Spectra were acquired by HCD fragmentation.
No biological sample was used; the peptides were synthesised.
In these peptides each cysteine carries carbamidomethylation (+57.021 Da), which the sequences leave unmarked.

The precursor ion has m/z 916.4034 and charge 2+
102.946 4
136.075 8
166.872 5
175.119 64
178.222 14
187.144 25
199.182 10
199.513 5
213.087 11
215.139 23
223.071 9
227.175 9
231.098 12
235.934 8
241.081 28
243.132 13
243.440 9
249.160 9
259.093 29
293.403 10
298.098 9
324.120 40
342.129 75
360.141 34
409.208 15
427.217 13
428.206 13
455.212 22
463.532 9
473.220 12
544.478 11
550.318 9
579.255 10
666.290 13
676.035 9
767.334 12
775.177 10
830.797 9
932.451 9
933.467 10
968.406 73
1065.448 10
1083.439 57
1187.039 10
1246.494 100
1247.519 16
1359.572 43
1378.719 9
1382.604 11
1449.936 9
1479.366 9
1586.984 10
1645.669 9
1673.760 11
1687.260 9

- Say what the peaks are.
  175.119 -> y1 | 579.255 -> y5 | 666.290 -> y6 | 767.334 -> y7 | 968.406 -> y9 | 1083.439 -> y10 | 1246.494 -> y11 | 1359.572 -> y12 | 259.093 -> b2 | 360.141 -> b3 | 473.220 -> b4 | 241.081 -> b2-H2O | 342.129 -> b3-H2O | 455.212 -> b4-H2O | 231.098 -> a2 | 187.144 -> TL-CO internal | 199.182 -> LL-CO internal | 215.139 -> TL internal | 227.175 -> LL internal | 136.075 -> imm(Y)

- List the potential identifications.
  EETLLYDSNTSSMADR - 0.99

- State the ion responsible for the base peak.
  The m/z 1246.494 peak is y11, meaning the last 11 residues (YDSNTSSMADR), charge 1+.

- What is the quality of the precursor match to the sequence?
  Referenced to the computed m/z of 916.4044, the error is -1.1 ppm.